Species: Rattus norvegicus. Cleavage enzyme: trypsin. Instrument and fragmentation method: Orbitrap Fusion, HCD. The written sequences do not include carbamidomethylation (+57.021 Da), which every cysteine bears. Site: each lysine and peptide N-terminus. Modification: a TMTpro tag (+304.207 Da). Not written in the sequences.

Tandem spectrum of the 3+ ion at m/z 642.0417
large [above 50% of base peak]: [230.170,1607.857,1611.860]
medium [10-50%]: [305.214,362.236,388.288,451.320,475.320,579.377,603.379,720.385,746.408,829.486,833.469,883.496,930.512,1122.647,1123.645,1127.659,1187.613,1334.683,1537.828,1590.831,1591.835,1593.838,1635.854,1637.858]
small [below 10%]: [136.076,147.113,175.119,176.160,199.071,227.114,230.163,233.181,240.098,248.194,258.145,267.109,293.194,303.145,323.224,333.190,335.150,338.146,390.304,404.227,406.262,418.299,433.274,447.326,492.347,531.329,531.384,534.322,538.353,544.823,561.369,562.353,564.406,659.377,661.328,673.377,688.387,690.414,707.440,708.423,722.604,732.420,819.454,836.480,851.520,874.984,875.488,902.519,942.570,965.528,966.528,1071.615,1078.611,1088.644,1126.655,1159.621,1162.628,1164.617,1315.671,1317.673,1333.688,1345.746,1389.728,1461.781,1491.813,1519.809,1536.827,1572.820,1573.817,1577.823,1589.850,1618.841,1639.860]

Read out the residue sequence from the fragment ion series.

Precursor (3+) at m/z 642.0417: neutral mass 1923.103 Da.

y ions read from the C-terminal end; the starting point is water plus a proton (19.018):
y1 451.320: +432.302 = K(+304.21)
y2 579.377: +128.057 = Q
y3 708.423: +129.046 = E
y4 836.480: +128.057 = Q
y5 965.528: +129.048 = E
y6 1078.611: +113.083 = L/I
Final y -> MH+: 845.50 = an unresolved gap

Start at 1.007 (a proton) and follow the b series from the N-terminus:
b1 362.236: +361.229 = G with the terminal +304.21
b2 475.320: +113.084 = L/I
b3 603.379: +128.059 = Q
b4 690.414: +87.035 = S
b ion 1088.644: +398.230 = an unresolved gap
b ion 1345.746: +257.102 = a mass that would fit A + W, or C(+57.02) + P, or E + Q
From the final b ion to the whole peptide (MH+ minus water): 560.35 = a mass that would fit K(+304.21) + Q

Joining the ladders at b 690.414 and y 1078.611: 156.09 = R

The spectrum is assigned to GLQSRIEQEQK, calculated mass 1923.103 Da. Caveat: nothing in these steps tells L from I.

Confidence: near certain, 99%
Peak identities:
305.21  intact tag
362.24  b1
447.33  a2
451.32  y1
475.32  b2
544.82  b7^2+
561.37  y2-18
562.35  y2-17
579.38  y2
603.38  b3
673.38  b9^2+
690.41  b4
708.42  y3
819.45  y4-17
829.49  b5-17
836.48  y4
942.57  b6-17
965.53  y5
966.53  y5 isotope
1071.62  b7-17
1078.61  y6
1088.64  b7
1345.75  b9